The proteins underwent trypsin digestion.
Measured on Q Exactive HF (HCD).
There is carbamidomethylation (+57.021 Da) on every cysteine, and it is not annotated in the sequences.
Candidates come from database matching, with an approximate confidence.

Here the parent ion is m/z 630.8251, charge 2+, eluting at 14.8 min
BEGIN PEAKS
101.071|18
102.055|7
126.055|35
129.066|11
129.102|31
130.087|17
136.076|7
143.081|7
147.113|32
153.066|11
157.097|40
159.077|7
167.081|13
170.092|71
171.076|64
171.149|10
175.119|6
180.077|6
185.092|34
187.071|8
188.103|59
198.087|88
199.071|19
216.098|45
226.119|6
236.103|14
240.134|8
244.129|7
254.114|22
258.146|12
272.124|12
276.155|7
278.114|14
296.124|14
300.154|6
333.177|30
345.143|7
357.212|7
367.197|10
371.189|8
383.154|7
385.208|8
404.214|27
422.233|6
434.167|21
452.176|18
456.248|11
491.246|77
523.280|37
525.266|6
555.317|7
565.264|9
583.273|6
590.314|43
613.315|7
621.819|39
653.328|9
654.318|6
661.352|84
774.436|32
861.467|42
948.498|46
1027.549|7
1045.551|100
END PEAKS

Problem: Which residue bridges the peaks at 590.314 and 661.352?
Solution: Measured gap 71.038 versus residue mass 71.037: a match to alanine (A).

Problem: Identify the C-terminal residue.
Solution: Lysine, K.

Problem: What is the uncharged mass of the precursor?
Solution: Multiplying (m/z − 1.00728) by 2 gives a neutral mass of 1259.636 Da.

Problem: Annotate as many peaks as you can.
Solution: a1 (101.071), imm(E) (102.055), int(AG) (129.066), y1-H2O (129.102), y1-NH3 (130.087), y1 (147.113), int(SP-CO) (157.097), int(SA) (159.077), int(SP-H2O) (167.081), int(SP) (185.092), int(GE) (187.071), a2 (188.103), b2-H2O (198.087), b2-NH3 (199.071), b2 (216.098), int(SPS-H2O) (254.114), y2-H2O (258.146), int(SPS) (272.124), y2 (276.155), b3-NH3 (296.124), y3 (333.177), int(SAGE) (345.143), b4-NH3 (383.154), int(PSSL) (385.208), y4 (404.214), y9-H2O++ (422.233), int(PSSLA) (456.248), y5 (491.246), y11++ (523.280), int(PSSLAV) (555.317), b6-NH3 (583.273), y6 (590.314), precursor-H2O++ (621.819), b7-H2O (653.328), y7 (661.352), y8 (774.436), y9 (861.467), y10 (948.498), y11-H2O (1027.549), y11 (1045.551)

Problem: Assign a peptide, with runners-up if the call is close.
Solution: QSPSSLAVSAGEK, very high, 99%

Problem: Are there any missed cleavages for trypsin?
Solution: None present.

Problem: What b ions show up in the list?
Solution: b2.

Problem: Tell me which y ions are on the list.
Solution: y1, y2, y3, y4, y5, y6, y7, y8, y9, y10 and y11.